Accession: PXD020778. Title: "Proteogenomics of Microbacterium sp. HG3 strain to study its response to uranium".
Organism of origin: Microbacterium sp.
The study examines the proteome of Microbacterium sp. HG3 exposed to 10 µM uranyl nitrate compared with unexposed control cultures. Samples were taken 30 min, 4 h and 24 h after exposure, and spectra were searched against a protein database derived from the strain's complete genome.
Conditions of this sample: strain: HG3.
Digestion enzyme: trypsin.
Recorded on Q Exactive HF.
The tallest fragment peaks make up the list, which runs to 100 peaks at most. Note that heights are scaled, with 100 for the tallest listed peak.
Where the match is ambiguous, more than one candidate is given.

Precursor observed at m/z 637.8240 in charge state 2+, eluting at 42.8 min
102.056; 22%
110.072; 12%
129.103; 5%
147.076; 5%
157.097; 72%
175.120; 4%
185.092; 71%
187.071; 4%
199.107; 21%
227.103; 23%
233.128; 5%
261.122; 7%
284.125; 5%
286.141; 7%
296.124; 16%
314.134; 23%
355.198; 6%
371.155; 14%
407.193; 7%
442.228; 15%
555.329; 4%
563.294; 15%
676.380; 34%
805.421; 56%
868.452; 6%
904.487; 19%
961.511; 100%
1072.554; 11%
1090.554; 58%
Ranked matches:
  SPEGVELRPYAG: 0.99
Formula: C56H87N15O19
Calculated monoisotopic mass: 1273.6303 Da
Bonds covered: 8 of 11
Fragment ions: y2 = 147.08, y4 = 407.19, y5 = 563.29, y6 = 676.38, y7 = 805.42, y8 = 904.49, y9 = 961.51, y10 = 1090.55, b2 = 185.09, b3 = 314.13, b4 = 371.16, b8 = 868.45, b3-H2O = 296.12, a2 = 157.10, a3 = 286.14, int. EG = 187.07, int. PE-CO = 199.11, int. PE = 227.10, int. PY-CO = 233.13, int. PY = 261.12, int. PEG = 284.13, imm E = 102.06